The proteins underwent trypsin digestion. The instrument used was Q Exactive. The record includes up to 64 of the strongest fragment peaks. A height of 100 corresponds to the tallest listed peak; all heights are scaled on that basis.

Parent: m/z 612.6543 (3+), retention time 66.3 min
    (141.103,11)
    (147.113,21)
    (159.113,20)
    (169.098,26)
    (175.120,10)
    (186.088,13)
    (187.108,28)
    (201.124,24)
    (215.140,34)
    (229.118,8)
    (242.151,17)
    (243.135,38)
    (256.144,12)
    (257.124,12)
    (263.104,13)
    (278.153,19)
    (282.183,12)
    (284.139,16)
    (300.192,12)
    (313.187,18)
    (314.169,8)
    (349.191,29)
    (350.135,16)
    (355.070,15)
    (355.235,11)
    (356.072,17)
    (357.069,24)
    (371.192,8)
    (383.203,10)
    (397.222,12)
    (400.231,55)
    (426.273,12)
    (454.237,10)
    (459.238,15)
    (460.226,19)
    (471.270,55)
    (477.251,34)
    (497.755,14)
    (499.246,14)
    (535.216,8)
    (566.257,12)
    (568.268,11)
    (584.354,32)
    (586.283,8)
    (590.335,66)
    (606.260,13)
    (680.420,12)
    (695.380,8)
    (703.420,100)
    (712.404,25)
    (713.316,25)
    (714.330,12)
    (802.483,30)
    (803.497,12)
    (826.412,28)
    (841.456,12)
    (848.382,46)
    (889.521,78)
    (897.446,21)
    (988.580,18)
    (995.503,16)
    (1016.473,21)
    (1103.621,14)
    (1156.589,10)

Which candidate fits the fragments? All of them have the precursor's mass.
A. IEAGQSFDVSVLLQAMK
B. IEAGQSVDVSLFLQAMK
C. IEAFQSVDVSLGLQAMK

The answer is A. Matched b and y ions per candidate: 16 for A, 10 for B and 7 for C.

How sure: 99%
Assigned peaks:
| m/z | ion |
|---|---|
| 147.11 | y1+ |
| 159.11 | int. VS-CO |
| 169.10 | int. VS-H2O |
| 186.09 | int. GQ |
| 187.11 | int. VS |
| 215.14 | a2+ |
| 242.15 | int. LQ |
| 243.14 | b2+ |
| 257.12 | int. AGQ |
| 263.10 | int. FD |
| 278.15 | y2+ |
| 282.18 | int. SVL-H2O |
| 300.19 | int. SVL |
| 313.19 | int. LQA |
| 314.17 | b3+ |
| 349.19 | y3+ |
| 350.14 | int. SFD |
| 355.24 | int. LLQ |
| 371.19 | b4+ |
| 426.27 | int. LLQA |
| 459.24 | y4-H2O+ |
| 460.23 | y4-NH3+ |
| 477.25 | y4+ |
| 499.25 | b5+ |
| 568.27 | b6-H2O+ |
| 586.28 | b6+ |
| 590.34 | y5+ |
| 703.42 | y6+ |
| 802.48 | y7+ |
| 848.38 | b8+ |
| 889.52 | y8+ |
| 988.58 | y9+ |
| 1016.47 | b10-H2O+ |
| 1103.62 | y10+ |
Likely also present: LGLPWISEVEQIAPQR, charge 3, m/z 612.67; its peaks: y1+ 175.12, y3+ 400.23, y4+ 471.27, y5+ 584.35, y7+ 841.46